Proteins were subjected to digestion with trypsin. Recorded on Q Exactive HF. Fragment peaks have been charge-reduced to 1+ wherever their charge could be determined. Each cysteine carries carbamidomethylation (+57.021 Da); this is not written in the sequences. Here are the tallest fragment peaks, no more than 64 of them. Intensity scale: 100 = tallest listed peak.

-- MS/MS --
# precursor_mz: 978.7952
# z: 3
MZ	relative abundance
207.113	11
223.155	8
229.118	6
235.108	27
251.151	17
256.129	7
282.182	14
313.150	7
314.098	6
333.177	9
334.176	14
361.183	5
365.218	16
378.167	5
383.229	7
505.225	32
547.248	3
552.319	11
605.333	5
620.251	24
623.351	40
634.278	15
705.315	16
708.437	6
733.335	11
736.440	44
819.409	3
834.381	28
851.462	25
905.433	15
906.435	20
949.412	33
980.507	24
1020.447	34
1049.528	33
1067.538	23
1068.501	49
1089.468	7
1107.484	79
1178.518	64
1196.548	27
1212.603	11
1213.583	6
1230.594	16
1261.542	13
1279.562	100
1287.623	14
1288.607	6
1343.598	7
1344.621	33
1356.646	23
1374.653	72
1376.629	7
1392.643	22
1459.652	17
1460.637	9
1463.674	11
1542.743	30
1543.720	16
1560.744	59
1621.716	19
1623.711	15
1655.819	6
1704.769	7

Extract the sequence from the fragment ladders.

The precursor at m/z 978.7952 with charge 3+ has a neutral mass of 2933.364 Da.

The y ions, taken from the C-terminus, build up from water plus a proton (19.018):
y ion 333.177: +314.159 = possibly K + W
y ion 505.225: +172.048 = possibly D + G
y ion 620.251: +115.026 = D
y ion 733.335: +113.084 = L/I
y ion 834.381: +101.046 = T
y ion 949.412: +115.031 = D
y ion 1020.447: +71.035 = A
y ion 1107.484: +87.037 = S
y ion 1178.518: +71.034 = A
y ion 1279.562: +101.044 = T
y ion 1392.643: +113.081 = L/I
y ion 1463.674: +71.031 = A
y ion 1560.744: +97.070 = P
MH+ minus the last y ion: 1373.63 = a gap, not read here

b ions in order from the N-terminus, measured from a proton (1.007):
b2 251.151: +250.144 = possibly H + L/I
b ion 552.319: +301.168 = a gap, not read here
b ion 623.351: +71.032 = A
b ion 736.440: +113.089 = L/I
b ion 851.462: +115.022 = D
b ion 980.507: +129.045 = E
b ion 1067.538: +87.031 = S
b ion 1230.594: +163.056 = Y
b ion 1287.623: +57.029 = G
b ion 1374.653: +87.030 = S
b ion 1542.743: +168.090 = possibly A + P
b ion 1655.819: +113.076 = L/I

Partial sequence: [250.144][301.168]ALDESYGSPALTASADTLD[172.048][314.159]. Leu and Ile weigh the same, so both are written L.

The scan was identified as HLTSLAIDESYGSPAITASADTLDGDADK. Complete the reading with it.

Gap 250.144 -> HL (250.143)
Gap 301.168 -> TSL (301.164)
Gap 172.048 -> GD (172.048)
Gap 314.159 -> ADK (314.159)
The whole peptide comes to 2933.378 Da, against 2933.364 measured.

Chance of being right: 99%
Explained peaks: 333.177: y3; 505.225: y5; 620.251: y6; 733.335: y7; 834.381: y8; 949.412: y9; 1020.447: y10; 1107.484: y11; 1178.518: y12; 1279.562: y13; 1392.643: y14; 1463.674: y15; 1560.744: y16; 251.151: b2; 552.319: b5; 623.351: b6; 736.440: b7; 851.462: b8; 980.507: b9; 1067.538: b10; 1230.594: b11; 1287.623: b12; 1374.653: b13; 1542.743: b15; 1655.819: b16; 1089.468: y11-H2O; 1543.720: y16-NH3; 1049.528: b10-H2O; 1356.646: b13-H2O; 819.409: b16-H2O^2+; 223.155: a2; 708.437: a7; 229.118: internal ID; 256.129: internal SPA; 282.182: internal PAI; 313.150: internal GSPA; 383.229: internal PAIT